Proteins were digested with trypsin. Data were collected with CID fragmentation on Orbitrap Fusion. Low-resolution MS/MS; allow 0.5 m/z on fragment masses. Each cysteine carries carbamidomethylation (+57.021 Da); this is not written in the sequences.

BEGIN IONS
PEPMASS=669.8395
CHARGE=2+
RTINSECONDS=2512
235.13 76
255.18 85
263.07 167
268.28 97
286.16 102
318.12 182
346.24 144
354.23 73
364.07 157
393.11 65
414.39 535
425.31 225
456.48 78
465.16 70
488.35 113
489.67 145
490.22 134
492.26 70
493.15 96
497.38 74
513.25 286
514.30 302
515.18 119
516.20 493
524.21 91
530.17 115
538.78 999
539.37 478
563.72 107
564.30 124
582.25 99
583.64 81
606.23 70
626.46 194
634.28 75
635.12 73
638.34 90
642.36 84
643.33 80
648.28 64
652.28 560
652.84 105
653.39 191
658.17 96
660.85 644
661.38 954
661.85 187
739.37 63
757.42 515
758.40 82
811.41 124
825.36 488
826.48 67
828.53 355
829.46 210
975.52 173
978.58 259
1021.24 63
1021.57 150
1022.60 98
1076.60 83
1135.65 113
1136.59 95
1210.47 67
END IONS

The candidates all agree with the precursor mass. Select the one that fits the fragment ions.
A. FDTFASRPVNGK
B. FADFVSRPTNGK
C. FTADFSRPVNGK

The answer is FDTFASRPVNGK, option A.

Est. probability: 99%
Fragment annotation: 235.13 = a2; 263.07 = b2; 318.12 = y3; 346.24 = b3-H2O; 364.07 = b3; 488.35 = y9++; 493.15 = b4-H2O; 497.38 = y5-NH3; 514.30 = y5; 515.18 = y5 isotope; 538.78 = y10++; 564.30 = b5-H2O; 582.25 = b5; 660.85 = p-H2O++; 739.37 = y7-H2O; 757.42 = y7; 758.40 = y7 isotope; 811.41 = y8-NH3; 825.36 = b7; 826.48 = b7 isotope; 828.53 = y8; 829.46 = y8 isotope; 975.52 = y9; 1021.57 = b9; 1022.60 = b9 isotope; 1076.60 = y10; 1135.65 = b10; 1136.59 = b10 isotope